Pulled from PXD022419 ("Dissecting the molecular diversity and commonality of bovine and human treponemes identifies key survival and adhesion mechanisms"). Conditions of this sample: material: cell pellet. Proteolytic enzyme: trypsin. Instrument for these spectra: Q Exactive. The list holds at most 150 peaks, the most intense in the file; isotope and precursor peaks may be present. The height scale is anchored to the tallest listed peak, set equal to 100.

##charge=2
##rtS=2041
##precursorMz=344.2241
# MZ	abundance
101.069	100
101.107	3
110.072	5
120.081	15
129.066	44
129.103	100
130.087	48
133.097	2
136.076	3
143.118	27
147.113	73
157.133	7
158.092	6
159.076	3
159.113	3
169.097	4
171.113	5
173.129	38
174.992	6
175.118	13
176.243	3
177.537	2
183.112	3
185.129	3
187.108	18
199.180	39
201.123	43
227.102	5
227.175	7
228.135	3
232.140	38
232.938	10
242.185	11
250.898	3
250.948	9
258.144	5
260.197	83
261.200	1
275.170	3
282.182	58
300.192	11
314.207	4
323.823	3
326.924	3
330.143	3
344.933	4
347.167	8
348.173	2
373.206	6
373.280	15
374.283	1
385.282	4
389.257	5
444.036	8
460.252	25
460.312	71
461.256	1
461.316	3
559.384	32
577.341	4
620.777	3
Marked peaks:
* 129.103 = y1-18
* 260.197 = y2
* 147.113 = y1
* 460.312 = y4
* 282.182 = internal-VSL-18
* 130.087 = y1-17
* 129.066 = b2
* 559.384 = y5
* 373.280 = y3
* 300.192 = internal-VSL
* 242.185 = y2-18
* 258.144 = internal-AVS
* 314.207 = internal-SLL
* 461.316 = y4 iso1
* 228.135 = b3
* 101.107 = imm K
* 261.200 = y2 iso1
* 374.283 = y3 iso1
Leading candidate: GAVSLLK (0.99)
Modifications: none; Monoisotopic mass: 686.4327 Da; Error: +1.4 ppm; Share of listed intensity explained: 53%; From protein: DNA repair protein RecN (recN, A0A0B7GVC1); Order not fixed by the main ion series: G1-A2